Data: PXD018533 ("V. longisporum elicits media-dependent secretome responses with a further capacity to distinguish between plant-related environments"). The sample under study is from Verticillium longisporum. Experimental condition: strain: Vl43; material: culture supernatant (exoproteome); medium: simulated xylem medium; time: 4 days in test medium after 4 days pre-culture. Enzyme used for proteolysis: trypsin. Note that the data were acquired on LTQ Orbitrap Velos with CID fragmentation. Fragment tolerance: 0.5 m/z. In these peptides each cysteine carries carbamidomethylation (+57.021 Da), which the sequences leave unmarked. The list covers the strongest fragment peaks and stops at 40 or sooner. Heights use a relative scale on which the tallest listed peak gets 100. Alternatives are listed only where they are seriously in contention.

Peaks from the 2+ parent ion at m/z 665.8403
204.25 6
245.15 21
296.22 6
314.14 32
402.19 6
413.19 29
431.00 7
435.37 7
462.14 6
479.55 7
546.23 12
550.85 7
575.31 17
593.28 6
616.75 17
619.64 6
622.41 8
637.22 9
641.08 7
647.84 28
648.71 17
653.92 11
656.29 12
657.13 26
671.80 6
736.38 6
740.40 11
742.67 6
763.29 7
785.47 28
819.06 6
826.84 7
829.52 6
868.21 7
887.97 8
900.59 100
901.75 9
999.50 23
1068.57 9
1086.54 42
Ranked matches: {"DQ(deam)SVDPISLLDK": "85%", "something else": "15%"}
Modifications: deamidation on Q2
Formula: C57H95N13O23
Mass error: -0.2 ppm
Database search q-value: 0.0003
Order not shown by the fragments: D1-Q2, P6-I7, S8-K12
Assigned peaks: y5+ 575.31, y7+ +PI 785.47, y8+ +D 900.59, y9+ +V 999.50, y10+ +S 1086.54, b2+ +DQ(deam) 245.15, b4+ +SV 431.00, b5+ +D 546.23, y10-H2O+ 1068.57, b3-H2O+ 314.14, b4-H2O+ 413.19, precursor-H2O++ 657.13, y8+ M+1 901.75